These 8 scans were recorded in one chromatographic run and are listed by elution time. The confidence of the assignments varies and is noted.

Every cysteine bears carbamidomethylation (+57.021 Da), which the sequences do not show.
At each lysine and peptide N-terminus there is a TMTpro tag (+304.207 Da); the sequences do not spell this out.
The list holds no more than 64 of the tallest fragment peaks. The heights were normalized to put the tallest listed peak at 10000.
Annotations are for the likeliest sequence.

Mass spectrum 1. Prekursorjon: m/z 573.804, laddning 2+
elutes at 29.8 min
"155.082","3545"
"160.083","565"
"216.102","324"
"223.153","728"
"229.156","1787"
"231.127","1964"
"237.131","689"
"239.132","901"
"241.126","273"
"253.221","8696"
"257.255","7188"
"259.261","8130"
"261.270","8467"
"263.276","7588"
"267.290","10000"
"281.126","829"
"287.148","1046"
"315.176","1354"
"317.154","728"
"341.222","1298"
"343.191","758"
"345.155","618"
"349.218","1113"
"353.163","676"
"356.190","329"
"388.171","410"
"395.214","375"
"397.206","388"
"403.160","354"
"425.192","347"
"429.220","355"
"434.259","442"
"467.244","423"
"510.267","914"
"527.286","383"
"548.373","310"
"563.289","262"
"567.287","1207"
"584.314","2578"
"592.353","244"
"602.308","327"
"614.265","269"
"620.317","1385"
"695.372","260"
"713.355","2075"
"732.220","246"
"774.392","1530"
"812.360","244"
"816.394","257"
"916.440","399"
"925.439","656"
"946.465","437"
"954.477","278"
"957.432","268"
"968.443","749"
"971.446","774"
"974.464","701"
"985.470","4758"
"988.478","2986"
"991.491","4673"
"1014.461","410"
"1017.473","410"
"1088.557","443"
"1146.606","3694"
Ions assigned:
1146.606  prec
584.314  y6
713.355  y7
774.392  b5
620.317  b3
567.287  y6-NH3
510.267  y5-NH3
434.259  b1
527.286  y5
356.190  y3-NH3
602.308  b3-H2O
954.477  b7-H2O
563.289  b2
First choice: EEGPGPTR 90%

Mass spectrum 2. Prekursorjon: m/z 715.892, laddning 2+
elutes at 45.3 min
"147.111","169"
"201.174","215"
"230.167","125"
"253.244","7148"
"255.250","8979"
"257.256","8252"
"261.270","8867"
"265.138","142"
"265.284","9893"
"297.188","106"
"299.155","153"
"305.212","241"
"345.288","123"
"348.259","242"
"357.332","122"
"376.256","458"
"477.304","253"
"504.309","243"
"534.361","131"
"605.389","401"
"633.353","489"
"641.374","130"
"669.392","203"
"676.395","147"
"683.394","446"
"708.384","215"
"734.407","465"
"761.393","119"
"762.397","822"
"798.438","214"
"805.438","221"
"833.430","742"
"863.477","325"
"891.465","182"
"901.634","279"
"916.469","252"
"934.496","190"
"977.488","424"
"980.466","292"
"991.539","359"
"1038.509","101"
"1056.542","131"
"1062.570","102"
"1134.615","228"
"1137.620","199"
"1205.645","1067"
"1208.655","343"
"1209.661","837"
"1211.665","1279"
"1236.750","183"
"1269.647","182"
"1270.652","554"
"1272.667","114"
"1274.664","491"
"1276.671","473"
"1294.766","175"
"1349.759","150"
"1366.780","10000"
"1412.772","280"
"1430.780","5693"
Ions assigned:
1430.780  prec
762.397  b4
833.430  b5
633.353  b3
376.256  b1
991.539  y6-CH4SO
863.477  y5-CH4SO
980.466  b6
916.469  b6-CH4SO
504.309  b2
348.259  a1
305.212  cleaved tag
805.438  a5
798.438  y4
669.392  y3
534.361  y2-CH4SO
1038.509  y6-NH3
First choice: AQEEAM[Oxidation]K 90%

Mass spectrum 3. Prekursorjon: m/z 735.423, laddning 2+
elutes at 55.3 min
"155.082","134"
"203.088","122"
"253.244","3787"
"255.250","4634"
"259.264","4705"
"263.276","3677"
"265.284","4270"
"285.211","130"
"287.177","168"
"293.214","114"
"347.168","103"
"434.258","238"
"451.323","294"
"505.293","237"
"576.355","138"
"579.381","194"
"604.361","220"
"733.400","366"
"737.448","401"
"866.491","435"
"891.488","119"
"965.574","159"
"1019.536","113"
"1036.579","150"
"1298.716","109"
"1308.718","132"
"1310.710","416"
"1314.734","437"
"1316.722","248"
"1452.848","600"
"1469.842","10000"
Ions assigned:
1469.842  prec
866.491  y5
737.448  y4
733.400  b4
451.323  y1
434.258  b1
505.293  b2
604.361  b3
579.381  y2
965.574  y6
1036.579  y7
891.488  b6
1019.536  b7
First choice: EAVEGTQK 90%

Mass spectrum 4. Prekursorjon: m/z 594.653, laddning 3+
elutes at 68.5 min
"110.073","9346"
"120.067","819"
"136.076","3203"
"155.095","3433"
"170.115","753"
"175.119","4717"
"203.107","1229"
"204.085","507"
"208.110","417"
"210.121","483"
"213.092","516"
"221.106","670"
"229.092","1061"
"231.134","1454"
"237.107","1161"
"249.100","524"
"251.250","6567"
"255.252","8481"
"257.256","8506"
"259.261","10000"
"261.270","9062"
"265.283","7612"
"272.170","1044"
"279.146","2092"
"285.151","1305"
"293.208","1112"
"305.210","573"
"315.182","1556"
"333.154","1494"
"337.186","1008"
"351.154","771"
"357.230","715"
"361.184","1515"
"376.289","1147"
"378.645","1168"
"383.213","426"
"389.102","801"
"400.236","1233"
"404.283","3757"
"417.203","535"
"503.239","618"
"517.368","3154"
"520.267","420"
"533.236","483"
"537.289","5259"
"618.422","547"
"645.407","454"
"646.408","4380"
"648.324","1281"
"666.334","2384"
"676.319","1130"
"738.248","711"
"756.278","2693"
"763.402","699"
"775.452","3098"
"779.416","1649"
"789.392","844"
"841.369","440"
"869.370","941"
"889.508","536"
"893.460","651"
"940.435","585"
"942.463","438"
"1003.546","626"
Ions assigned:
110.073  Imm-H
537.289  y4
175.119  y1
646.408  b3
404.283  b1
517.368  b2
775.452  b4
666.334  y5
779.416  y6
648.324  y5-H2O
400.236  y3
376.289  a1
272.170  y2
893.460  y7
1003.546  b6
618.422  a3
520.267  y4-NH3
First choice: VLEENNLEHQPR 99%

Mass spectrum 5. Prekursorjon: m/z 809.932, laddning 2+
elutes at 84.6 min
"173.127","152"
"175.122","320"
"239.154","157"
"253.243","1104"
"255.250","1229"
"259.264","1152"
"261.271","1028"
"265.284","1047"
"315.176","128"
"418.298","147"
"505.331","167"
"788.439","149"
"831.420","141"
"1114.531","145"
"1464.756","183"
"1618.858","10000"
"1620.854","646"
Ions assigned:
1618.858  prec
175.122  y1
505.331  b2
788.439  b5
418.298  b1
1114.531  y10
831.420  y7
First choice: LSPGETPEESLR 90%

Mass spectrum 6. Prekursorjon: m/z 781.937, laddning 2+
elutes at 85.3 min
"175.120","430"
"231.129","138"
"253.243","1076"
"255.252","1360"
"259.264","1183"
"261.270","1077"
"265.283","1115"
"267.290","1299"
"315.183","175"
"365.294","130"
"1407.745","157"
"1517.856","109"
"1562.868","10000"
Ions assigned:
1562.868  prec
175.120  y1
First choice: EEGSALSTPIVR 60%

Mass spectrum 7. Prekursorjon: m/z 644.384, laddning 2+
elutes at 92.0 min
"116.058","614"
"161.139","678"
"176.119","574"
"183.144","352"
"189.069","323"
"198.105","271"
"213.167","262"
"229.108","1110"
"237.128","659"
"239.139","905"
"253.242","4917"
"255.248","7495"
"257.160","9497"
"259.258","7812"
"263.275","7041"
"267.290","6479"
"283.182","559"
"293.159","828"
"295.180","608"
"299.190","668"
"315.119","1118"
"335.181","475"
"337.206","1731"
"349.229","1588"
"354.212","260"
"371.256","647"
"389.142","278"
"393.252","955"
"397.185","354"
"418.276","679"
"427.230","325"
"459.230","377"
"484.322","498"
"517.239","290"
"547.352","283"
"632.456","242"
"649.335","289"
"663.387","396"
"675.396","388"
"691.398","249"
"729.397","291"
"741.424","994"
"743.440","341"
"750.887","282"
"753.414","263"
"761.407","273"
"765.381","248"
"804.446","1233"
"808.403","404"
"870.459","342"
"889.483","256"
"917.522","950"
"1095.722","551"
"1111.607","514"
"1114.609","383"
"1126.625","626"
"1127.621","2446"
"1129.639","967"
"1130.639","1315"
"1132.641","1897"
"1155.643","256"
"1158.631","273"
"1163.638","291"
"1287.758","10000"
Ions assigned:
1287.758  prec
257.160  y2-NH3
804.446  b4
741.424  y6
917.522  b5
484.322  y4
675.396  b3
870.459  y7
427.230  y7-NH3²⁺
354.212  y3-NH3
First choice: IEQELPVR 98%

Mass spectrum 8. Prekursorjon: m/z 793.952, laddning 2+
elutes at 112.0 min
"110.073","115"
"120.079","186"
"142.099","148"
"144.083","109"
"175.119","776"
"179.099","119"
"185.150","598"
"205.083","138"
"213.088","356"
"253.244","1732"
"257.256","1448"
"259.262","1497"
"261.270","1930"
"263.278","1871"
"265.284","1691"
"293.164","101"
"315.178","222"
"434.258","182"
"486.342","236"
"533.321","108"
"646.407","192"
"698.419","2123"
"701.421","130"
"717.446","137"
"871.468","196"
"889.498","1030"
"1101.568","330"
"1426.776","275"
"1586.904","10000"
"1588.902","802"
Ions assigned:
1586.904  prec
698.419  y6
889.498  b6
175.119  y1
1101.568  b8
486.342  y4
871.468  b6-H2O
646.407  b3
434.258  b1
717.446  b4
533.321  b2
First choice: EVLAGDPDVLVR 99%

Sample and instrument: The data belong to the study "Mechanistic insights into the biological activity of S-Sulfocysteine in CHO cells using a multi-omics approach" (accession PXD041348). organism=Cricetulus griseus. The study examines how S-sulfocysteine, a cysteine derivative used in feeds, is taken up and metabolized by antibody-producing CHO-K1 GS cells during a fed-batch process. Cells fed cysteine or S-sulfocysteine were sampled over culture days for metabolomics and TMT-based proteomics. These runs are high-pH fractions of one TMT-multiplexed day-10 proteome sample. The sample: run type: fraction series; strain: CHO-K1 GS; material: cells; extract: tryptic peptides, high pH reversed-phase fraction; fraction: fraction 1. The peptides result from digestion with trypsin. Mass spectrometer used: timsTOF Pro.